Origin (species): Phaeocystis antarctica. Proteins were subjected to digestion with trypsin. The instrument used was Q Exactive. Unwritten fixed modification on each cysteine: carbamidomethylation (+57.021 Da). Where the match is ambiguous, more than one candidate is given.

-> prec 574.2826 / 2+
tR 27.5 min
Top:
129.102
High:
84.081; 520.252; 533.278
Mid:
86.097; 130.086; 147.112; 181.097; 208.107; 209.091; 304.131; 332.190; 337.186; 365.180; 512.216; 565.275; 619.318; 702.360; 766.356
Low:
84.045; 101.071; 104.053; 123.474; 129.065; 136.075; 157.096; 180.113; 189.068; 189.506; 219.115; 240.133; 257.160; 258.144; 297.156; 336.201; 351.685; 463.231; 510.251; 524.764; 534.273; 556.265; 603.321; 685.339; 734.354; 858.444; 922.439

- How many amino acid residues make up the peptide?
  Peptide length = 11 residues.

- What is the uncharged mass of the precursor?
  It is 1146.551 Da, since (m/z − 1.00728) × 2 gives that value.

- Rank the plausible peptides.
  QPGVM[Oxidation]VGMGQK
How sure: high, 99%
Could also be: none

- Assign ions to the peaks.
  immonium Q-NH3 = 84.045; immonium K-NH3 = 84.081; a1 = 101.071; immonium M = 104.053; y1-H2O = 129.102; y1-NH3 = 130.086; y1 = 147.112; int GV = 157.096; int GM = 189.068; b2-H2O = 208.107; b2-NH3 = 209.091; y2-H2O = 257.160; y2-NH3 = 258.144; int GVM[Oxidation] = 304.131; y3 = 332.190; b4-NH3 = 365.180; y4 = 463.231; y10 2+ = 510.251; b5-NH3 = 512.216; y5 = 520.252; prec-H2O 2+ = 565.275; y6 = 619.318; y7-CH4SO = 702.360; y7 = 766.356; y9-CH4SO = 858.444; y9 = 922.439

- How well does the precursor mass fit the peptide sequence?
  Theoretical m/z = 574.2836, thus error = -1.7 ppm.

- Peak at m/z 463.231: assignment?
  Peak at m/z 463.231, assigned y4: the last 4 residues (MGQK), charge 1+.

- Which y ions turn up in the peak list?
  y1, y3, y4, y5, y6, y7, y9 and y10.